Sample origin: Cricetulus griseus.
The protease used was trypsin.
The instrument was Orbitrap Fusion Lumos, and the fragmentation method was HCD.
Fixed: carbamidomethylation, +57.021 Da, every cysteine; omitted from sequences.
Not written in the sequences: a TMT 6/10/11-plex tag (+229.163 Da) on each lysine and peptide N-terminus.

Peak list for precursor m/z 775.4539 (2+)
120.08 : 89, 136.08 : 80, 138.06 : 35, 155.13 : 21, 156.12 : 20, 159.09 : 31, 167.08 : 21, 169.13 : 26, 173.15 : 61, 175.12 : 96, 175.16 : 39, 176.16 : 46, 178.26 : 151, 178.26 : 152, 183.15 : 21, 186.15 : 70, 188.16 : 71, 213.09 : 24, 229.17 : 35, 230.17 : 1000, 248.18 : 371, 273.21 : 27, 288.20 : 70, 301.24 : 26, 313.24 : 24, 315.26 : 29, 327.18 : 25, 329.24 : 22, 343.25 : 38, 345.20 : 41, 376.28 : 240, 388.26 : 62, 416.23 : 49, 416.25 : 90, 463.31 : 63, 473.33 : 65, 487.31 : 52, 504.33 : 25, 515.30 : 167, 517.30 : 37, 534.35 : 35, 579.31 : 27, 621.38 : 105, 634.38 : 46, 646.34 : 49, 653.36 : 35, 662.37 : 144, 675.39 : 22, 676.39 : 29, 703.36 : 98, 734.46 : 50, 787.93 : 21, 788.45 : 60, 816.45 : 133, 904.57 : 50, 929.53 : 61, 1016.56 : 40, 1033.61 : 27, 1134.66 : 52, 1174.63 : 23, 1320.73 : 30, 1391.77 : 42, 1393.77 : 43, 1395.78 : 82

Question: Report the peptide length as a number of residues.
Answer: The peptide has 10 residues.

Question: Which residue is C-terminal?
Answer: That is lysine (K).

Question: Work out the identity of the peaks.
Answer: y(1) at 376.28, y(2) at 463.31, y(3) at 534.35, y(4) at 621.38, y(5) at 734.46, y(7) at 904.57, y(8) at 1033.61, y(9) at 1134.66, b(1) at 416.25, b(2) at 517.30, b(3) at 646.34, b(4) at 703.36, b(5) at 816.45, b(6) at 929.53, b(7) at 1016.56, b(9) at 1174.63, a(1) at 388.26, a(5) at 788.45, imm(W) at 159.09, whole tag at 230.17

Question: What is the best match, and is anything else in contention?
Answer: WTEGLISASK, 99%